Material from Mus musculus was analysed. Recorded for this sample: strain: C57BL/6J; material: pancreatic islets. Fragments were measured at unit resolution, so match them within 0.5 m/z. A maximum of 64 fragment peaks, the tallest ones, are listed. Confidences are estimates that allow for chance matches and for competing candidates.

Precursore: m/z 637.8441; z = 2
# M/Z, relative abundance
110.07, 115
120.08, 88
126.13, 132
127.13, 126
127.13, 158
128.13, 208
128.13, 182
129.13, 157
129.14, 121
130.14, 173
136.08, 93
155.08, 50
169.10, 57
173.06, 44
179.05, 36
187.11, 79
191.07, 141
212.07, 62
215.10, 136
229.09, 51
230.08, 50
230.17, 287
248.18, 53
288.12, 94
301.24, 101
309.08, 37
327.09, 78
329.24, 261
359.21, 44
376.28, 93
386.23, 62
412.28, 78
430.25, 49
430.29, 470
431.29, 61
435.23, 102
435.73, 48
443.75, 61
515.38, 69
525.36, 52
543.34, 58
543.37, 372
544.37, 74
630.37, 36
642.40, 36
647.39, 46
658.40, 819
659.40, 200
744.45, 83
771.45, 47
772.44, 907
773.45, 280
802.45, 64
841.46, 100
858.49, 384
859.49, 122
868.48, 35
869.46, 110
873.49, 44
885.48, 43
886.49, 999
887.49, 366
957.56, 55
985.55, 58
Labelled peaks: nothing assigned
Top candidate: unknown